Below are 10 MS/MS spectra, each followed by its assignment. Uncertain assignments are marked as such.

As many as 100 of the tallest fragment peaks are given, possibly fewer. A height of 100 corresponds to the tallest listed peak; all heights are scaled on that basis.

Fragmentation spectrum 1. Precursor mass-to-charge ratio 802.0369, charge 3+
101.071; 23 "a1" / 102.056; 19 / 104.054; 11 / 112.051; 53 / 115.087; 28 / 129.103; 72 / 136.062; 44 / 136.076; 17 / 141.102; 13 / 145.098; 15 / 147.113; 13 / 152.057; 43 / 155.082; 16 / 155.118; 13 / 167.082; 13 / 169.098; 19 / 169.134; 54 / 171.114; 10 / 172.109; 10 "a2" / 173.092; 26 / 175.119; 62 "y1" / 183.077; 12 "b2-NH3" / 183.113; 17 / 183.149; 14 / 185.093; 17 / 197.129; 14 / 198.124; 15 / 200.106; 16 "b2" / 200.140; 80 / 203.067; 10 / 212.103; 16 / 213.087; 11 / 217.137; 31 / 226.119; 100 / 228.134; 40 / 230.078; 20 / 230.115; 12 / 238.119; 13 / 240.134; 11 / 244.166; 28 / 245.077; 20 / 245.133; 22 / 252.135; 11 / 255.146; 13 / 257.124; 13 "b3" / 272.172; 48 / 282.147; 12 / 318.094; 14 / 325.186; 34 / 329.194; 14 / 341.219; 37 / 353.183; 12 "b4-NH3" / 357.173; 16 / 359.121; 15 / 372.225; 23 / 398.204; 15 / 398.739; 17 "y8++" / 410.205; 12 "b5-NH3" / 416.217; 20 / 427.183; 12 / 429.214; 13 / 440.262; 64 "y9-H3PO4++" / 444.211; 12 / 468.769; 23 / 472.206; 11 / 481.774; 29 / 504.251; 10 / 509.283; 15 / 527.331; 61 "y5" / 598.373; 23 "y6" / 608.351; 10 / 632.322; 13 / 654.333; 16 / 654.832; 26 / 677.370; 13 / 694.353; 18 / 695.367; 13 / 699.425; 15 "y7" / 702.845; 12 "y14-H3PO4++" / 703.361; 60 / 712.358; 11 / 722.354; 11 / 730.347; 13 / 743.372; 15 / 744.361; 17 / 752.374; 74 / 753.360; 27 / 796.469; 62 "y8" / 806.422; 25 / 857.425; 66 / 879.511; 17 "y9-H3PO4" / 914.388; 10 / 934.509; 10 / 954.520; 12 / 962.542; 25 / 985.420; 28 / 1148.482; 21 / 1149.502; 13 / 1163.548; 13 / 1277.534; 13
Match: QAGLGTTASNTS(ph)GVTT(ph)PTAPAAIR isolated at M+1 [speculative, 15%]; else QAGLGTTASNTSGVT(ph)T(ph)PTAPAAIR isolated at M+1 [speculative, 15%]; else QAGLGT(ph)TASNTSGVTT(ph)PTAPAAIR isolated at M+1 [speculative, 15%]; else QAGLGTT(ph)ASNTSGVTT(ph)PTAPAAIR isolated at M+1 [speculative, 10%]

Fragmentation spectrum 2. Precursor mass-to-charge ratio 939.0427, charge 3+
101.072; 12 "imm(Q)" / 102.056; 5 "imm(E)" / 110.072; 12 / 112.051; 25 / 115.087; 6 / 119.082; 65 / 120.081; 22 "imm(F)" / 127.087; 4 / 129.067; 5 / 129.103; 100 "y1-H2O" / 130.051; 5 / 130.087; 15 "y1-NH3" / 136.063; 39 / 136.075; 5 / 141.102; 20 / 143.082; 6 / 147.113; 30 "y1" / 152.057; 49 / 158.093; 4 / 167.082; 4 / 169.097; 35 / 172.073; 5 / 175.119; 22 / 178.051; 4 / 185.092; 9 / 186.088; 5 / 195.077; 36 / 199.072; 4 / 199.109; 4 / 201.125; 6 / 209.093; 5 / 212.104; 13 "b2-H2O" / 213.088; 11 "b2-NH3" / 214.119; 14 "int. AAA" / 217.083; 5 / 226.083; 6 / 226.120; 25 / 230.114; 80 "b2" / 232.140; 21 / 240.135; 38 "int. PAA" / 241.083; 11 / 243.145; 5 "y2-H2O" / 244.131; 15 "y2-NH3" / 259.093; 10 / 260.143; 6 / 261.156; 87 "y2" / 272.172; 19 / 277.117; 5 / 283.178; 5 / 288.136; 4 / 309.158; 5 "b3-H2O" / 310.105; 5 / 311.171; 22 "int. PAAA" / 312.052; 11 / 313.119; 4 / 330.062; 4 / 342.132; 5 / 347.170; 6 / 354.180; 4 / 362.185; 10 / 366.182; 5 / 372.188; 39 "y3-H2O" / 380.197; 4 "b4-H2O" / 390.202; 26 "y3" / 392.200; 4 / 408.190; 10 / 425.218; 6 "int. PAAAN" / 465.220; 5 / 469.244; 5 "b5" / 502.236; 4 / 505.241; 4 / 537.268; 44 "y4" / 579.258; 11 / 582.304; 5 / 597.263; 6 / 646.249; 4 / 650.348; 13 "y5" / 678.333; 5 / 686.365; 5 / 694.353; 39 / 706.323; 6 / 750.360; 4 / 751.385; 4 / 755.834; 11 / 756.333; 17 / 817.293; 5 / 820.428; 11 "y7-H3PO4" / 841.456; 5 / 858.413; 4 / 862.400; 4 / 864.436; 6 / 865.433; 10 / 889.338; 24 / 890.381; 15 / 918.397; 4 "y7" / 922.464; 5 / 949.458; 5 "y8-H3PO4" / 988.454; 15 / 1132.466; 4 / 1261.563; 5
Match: TQPAAANGNVDDTTDS(ph)QES(ph)TLFENK isolated at M+2 [tentative, 40%]; else TQPAAAN(deam)GNVDDT(ph)TDSQES(ph)TLFENK isolated at M+1 [speculative, 20%]; else TQPAAANGNVDDTT(ph)DSQES(ph)TLFENK isolated at M+2 [speculative, 15%]; else TQPAAANGNVDDT(ph)TDSQES(ph)TLFENK isolated at M+2 [speculative, 5%]

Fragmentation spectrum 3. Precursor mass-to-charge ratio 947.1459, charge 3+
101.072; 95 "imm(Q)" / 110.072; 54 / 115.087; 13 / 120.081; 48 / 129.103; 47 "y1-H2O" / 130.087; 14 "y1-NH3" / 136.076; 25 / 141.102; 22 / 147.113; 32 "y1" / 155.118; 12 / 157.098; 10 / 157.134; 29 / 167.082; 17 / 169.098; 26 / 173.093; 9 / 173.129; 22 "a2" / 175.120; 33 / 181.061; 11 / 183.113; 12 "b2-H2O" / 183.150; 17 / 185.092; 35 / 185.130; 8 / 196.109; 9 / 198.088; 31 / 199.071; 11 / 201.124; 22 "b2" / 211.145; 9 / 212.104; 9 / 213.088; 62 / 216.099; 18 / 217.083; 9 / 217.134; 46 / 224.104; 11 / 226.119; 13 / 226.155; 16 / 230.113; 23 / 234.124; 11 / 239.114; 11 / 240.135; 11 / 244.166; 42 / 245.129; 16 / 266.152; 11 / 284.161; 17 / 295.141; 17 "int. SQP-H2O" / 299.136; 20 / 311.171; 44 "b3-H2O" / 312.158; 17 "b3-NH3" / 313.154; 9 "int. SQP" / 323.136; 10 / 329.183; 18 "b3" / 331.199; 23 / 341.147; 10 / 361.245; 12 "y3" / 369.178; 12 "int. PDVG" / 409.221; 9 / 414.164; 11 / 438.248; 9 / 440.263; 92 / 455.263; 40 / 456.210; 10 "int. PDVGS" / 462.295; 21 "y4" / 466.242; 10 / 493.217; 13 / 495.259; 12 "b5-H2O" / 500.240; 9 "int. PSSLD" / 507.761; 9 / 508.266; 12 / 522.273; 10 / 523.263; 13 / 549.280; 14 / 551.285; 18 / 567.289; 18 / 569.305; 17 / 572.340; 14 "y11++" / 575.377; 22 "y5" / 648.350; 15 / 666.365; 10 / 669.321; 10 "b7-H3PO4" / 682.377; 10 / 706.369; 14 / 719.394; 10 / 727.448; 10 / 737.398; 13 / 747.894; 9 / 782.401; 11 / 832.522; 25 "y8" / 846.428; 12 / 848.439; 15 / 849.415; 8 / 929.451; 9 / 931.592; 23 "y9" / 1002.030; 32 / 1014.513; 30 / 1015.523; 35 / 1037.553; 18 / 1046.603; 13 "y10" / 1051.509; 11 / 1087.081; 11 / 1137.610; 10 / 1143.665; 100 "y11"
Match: LSQPSSS(ph)PSSLDTQSIPDVGSILTTLK isolated at M+1 [speculative, 35%]; else LSQPSSSPSSLDTQS(ph)IPDVGSILTTLK isolated at M+1 [speculative, 20%]; else LSQPSSSPSSLDT(ph)QSIPDVGSILTTLK isolated at M+1 [speculative, 10%]; else LSQPSS(ph)SPSSLDTQSIPDVGSILTTLK isolated at M+1 [speculative, 5%]

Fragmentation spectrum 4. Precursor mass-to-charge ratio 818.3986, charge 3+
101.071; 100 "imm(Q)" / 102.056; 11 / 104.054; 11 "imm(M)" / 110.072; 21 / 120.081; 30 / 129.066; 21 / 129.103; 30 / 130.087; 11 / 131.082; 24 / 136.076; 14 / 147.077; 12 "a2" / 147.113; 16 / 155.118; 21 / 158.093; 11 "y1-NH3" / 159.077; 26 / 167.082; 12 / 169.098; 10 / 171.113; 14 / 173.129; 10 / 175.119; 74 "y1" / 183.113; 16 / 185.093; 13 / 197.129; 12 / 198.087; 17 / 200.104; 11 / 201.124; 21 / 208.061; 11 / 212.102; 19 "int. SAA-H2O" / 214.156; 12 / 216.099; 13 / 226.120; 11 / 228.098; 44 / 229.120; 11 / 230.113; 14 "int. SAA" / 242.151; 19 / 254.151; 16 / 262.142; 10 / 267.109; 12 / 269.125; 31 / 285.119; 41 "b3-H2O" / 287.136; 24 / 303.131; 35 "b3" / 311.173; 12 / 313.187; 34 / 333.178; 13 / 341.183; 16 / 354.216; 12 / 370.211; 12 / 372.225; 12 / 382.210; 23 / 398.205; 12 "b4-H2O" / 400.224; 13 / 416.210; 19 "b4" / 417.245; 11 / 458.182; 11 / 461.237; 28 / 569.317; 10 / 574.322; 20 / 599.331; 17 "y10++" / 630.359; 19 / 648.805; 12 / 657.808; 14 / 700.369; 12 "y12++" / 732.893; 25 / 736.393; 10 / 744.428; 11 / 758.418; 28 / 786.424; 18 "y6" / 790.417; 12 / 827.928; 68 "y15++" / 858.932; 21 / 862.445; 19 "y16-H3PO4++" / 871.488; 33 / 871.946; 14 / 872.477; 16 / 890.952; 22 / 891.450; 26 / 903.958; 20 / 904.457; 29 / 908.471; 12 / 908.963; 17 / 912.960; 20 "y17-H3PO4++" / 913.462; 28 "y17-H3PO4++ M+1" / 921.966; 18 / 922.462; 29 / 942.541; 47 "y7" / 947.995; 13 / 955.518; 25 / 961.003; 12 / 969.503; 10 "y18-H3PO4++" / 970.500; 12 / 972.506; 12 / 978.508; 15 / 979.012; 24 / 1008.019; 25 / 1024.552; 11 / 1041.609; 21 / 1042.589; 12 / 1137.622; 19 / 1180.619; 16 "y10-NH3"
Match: SSQILTS(ph)PSAAMPSARPLSWQR isolated at M+2 [good, 90%]
Modifications: phosphorylation on S7
Chemical formula: C102H168N31O35PS

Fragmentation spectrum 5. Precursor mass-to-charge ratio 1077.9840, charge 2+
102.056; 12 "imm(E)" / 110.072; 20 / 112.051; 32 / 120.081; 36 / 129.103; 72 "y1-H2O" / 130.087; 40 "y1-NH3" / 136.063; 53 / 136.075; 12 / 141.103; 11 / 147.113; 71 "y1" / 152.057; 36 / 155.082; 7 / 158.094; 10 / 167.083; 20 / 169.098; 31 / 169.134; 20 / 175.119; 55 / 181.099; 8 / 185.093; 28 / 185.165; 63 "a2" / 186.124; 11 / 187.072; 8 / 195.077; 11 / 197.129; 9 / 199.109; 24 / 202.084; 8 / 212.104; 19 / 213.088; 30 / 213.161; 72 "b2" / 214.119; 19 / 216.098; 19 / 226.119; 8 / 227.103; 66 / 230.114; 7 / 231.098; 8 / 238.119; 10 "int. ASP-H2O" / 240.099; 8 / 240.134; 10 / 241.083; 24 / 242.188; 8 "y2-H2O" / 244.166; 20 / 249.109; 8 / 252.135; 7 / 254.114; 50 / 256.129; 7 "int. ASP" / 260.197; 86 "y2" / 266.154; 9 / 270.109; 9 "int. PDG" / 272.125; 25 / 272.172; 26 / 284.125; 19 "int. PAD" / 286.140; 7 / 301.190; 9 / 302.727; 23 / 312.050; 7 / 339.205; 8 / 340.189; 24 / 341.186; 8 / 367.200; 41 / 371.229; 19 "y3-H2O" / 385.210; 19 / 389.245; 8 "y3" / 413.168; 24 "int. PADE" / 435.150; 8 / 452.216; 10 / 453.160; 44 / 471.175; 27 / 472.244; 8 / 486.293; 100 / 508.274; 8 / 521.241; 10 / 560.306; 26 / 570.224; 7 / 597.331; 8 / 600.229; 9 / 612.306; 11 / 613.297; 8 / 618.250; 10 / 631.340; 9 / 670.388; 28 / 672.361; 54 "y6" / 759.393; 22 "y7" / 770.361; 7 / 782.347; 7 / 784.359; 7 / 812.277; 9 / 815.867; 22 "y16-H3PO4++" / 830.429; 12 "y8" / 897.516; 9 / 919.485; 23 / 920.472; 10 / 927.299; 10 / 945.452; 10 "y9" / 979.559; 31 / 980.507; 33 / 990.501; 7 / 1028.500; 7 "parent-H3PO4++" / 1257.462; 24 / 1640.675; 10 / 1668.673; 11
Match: LVVNPDGS(ph)VTM(ox)DASPADEIK isolated at M+1 [tentative, 45%]; else LVVNPDGSVT(ph)M(ox)DASPADEIK isolated at M+1 [speculative, 30%]; else LVVN(deam)PDGS(ph)VTM(ox)DASPADEIK [speculative, 15%]

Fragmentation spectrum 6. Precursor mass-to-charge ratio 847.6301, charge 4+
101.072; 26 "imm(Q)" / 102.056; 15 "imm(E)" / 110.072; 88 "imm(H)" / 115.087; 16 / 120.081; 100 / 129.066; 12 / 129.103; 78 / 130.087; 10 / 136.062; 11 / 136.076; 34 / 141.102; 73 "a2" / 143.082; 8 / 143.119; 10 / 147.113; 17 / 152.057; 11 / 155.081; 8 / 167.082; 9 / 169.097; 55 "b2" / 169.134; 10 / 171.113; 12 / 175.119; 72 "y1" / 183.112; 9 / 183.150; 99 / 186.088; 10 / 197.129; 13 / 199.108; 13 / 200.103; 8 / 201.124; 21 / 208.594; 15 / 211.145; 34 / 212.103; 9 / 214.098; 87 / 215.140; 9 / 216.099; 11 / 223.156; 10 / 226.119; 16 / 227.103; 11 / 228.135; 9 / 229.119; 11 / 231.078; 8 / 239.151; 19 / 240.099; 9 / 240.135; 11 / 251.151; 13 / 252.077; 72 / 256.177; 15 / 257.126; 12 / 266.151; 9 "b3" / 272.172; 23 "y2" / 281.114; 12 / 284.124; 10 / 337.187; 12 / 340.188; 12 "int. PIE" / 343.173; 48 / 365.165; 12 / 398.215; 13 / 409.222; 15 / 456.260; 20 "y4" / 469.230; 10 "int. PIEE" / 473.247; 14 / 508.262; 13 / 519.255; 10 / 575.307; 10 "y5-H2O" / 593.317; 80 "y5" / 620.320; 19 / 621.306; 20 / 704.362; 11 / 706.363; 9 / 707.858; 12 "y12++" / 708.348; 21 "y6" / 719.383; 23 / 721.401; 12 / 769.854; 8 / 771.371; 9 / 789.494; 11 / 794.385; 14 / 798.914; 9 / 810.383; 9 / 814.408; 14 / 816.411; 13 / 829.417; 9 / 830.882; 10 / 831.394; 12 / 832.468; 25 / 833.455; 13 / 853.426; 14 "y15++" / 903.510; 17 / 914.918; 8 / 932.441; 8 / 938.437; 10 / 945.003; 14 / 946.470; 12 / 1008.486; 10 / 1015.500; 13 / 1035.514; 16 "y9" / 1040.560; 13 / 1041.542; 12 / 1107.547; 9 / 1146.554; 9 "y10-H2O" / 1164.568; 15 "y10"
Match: PAPIEEGSNT(ph)PGRQS(ph)PGHHIELVDDHPSPR isolated at M+1 [tentative, 50%]; else PAPIEEGS(ph)NTPGRQS(ph)PGHHIELVDDHPSPR isolated at M+1 [speculative, 20%]; else PAPIEEGS(ph)NT(ph)PGRQSPGHHIELVDDHPSPR isolated at M+1 [speculative, 15%]

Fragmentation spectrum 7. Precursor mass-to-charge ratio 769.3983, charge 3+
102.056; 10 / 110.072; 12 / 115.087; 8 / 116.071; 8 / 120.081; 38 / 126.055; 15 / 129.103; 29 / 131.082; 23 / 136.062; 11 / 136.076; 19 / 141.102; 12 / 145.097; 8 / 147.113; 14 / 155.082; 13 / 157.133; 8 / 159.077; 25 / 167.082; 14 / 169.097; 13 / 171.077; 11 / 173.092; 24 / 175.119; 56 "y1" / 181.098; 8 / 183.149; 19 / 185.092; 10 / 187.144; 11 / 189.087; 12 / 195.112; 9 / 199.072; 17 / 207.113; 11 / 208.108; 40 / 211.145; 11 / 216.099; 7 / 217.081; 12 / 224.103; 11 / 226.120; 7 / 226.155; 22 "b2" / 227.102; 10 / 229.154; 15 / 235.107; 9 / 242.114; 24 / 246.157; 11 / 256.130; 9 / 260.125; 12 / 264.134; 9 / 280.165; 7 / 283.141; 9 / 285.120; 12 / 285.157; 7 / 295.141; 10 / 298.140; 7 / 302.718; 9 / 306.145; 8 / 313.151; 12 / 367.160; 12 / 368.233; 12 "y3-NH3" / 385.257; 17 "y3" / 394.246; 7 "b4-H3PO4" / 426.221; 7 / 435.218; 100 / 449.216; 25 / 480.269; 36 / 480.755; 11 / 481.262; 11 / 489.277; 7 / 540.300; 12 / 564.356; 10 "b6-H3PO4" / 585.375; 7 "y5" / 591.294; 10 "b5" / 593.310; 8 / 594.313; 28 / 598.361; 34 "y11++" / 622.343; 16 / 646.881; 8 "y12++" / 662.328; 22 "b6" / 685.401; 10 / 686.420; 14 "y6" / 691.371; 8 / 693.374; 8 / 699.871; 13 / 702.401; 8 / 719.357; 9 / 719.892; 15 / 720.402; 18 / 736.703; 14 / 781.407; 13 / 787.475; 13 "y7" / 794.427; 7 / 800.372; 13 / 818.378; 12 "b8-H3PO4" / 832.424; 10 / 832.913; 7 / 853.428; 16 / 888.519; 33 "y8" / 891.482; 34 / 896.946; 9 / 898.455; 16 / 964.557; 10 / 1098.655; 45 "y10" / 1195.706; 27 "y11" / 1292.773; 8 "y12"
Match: KPS(ph)VVASS(ph)PPPPITTTSIPIR isolated at M+1 [fair, 65%]; else KPS(ph)VVAS(ph)SPPPPITTTSIPIR isolated at M+1 [speculative, 25%]

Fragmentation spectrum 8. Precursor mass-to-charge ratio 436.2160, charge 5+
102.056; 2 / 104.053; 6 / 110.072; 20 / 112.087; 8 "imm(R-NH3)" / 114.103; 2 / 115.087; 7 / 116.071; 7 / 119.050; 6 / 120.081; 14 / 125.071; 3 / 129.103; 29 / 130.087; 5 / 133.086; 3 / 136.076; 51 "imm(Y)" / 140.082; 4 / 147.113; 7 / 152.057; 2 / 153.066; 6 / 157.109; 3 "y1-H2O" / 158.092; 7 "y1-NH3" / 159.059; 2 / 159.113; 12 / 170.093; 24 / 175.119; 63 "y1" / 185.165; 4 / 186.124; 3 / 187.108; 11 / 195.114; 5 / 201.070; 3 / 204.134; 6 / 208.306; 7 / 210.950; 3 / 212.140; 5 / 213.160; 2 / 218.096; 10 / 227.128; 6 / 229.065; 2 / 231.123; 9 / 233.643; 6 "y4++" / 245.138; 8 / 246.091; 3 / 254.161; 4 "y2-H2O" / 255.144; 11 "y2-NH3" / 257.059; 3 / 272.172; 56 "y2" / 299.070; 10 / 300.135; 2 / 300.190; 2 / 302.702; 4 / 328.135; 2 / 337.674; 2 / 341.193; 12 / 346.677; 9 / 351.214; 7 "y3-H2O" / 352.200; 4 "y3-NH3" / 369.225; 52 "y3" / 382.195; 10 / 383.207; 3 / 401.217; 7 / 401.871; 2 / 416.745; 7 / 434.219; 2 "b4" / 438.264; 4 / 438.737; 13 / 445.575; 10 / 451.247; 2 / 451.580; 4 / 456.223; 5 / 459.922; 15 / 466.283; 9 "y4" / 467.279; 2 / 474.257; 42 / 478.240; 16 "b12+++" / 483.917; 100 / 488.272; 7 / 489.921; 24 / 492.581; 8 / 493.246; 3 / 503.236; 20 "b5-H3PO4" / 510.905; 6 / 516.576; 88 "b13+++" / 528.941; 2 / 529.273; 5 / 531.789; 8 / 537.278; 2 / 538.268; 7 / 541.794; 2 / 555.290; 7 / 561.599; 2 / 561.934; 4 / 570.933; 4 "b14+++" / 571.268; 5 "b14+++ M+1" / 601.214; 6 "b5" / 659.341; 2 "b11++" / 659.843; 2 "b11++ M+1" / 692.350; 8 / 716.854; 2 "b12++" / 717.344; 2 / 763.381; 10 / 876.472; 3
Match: GGYRS(ph)PPRRPIDDYPPPR isolated at M+1 [good, 90%]
Modifications: phosphorylation on S5
Chemical formula: C93H143N30O29P
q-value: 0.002

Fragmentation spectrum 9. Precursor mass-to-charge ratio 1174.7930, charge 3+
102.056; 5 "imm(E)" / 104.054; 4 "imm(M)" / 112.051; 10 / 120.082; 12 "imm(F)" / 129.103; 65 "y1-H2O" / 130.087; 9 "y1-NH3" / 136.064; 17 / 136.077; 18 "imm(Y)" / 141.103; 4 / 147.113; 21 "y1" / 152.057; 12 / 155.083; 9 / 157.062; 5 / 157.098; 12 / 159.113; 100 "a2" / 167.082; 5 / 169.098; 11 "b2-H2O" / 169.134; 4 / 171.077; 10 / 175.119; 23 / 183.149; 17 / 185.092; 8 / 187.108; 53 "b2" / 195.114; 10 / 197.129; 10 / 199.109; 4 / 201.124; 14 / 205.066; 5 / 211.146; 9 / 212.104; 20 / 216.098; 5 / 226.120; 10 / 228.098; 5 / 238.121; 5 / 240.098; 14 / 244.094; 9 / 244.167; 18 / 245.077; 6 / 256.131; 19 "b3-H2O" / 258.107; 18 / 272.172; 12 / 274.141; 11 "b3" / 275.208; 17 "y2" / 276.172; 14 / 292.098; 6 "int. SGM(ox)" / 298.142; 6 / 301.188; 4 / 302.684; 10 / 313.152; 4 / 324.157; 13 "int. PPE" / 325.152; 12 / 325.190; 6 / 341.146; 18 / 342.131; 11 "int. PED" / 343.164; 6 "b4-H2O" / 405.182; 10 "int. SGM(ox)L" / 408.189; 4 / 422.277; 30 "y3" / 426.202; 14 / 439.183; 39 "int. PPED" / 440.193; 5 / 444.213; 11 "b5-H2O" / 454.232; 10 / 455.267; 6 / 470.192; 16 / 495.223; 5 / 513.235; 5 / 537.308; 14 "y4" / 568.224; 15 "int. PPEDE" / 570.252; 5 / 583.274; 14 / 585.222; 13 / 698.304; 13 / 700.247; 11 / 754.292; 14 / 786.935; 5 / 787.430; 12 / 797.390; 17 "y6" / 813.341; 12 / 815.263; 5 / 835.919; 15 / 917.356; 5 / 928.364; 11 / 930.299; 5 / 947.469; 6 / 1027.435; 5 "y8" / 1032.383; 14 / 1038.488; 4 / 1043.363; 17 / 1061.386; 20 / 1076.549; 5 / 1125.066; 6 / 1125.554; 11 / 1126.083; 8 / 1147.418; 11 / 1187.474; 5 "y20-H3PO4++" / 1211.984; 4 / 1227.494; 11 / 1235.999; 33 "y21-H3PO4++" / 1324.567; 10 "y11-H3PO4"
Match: SVSSTSGM(ox)LSPPEDEGEYDDLS(ph)DDDMEDFKK isolated at M+1 [fair, 80%]

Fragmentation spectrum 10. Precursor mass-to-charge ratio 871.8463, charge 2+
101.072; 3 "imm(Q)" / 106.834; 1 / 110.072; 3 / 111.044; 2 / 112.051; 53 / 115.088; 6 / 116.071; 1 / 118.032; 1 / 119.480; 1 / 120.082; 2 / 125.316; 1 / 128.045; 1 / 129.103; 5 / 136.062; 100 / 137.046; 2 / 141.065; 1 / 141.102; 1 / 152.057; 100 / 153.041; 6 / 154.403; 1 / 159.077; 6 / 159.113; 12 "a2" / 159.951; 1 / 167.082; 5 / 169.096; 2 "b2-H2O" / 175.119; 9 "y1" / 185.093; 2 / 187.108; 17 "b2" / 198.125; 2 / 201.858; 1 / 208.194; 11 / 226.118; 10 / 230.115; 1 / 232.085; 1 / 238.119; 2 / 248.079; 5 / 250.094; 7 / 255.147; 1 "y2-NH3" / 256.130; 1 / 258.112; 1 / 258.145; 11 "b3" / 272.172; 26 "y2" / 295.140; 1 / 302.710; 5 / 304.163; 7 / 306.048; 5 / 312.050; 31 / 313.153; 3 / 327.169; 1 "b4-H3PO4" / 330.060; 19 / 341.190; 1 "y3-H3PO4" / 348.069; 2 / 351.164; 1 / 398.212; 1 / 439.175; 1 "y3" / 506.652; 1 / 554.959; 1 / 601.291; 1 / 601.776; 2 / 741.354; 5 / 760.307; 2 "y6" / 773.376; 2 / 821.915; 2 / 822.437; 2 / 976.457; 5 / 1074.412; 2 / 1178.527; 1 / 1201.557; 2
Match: SVAS(ph)PQSSASGYTS(ph)PR isolated at M+1 [fair, 65%]; else SVASPQS(ph)SASGYTS(ph)PR isolated at M+1 [speculative, 10%]; else SVASPQSS(ph)ASGYTS(ph)PR isolated at M+1 [speculative, 10%]

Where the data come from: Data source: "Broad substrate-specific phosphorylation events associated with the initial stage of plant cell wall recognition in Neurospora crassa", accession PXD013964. The biological source of the sample is Neurospora crassa. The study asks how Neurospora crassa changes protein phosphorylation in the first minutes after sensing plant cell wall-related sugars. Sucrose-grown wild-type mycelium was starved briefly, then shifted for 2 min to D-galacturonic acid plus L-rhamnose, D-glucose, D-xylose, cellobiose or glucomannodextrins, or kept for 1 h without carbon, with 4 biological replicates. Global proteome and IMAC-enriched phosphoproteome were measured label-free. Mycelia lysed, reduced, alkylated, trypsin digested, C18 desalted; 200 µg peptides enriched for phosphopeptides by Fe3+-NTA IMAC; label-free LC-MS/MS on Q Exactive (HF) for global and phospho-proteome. Proteins were proteolysed with trypsin.